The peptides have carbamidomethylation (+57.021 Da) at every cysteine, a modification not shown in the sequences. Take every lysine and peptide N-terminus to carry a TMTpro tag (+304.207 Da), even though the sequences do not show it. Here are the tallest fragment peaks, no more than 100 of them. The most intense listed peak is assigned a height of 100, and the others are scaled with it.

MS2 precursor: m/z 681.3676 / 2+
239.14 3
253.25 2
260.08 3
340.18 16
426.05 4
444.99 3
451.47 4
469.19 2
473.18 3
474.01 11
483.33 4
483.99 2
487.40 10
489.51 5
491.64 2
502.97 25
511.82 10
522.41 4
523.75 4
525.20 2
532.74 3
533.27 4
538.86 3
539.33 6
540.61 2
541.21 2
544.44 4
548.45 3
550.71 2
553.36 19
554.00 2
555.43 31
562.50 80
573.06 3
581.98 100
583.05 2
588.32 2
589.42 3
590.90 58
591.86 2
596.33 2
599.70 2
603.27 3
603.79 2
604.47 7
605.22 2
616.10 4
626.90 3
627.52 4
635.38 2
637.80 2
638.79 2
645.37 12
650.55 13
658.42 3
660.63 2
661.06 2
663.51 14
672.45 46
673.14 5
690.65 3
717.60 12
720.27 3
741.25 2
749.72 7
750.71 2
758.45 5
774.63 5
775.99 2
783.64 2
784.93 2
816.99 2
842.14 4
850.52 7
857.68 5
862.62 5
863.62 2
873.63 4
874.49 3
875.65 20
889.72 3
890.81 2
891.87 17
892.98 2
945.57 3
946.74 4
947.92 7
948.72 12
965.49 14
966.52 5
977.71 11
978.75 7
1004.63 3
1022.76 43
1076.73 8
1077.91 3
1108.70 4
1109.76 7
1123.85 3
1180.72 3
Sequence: ALDLGTFTGY
Confidence: 99%
Molecular formula: C57[13C]7H97N11[15N]2O19 | Theoretical neutral mass: 1360.7199 Da | Error: +0.5 ppm | Share of listed intensity explained: 24% | Bond coverage: 8 of 9 | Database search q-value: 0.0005 | Specificity: one end was not made by the enzyme
Annotation: 239.14 (y2) | 340.18 (y3) | 487.40 (y4) | 588.32 (y5) | 645.37 (y6) | 758.45 (y7) | 489.51 (b2) | 604.47 (b3) | 717.60 (b4) | 774.63 (b5) | 875.65 (b6) | 1022.76 (b7) | 1123.85 (b8) | 1180.72 (b9) | 857.68 (b6-H2O) | 1004.63 (b7-H2O) | 672.45 (prec-H2O++)

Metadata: Taxon: Mus musculus. For digestion, trypsin was used. The fragmentation method was CID, and the measurements were made on Orbitrap Eclipse. Low-resolution MS/MS; allow 0.5 m/z on fragment masses.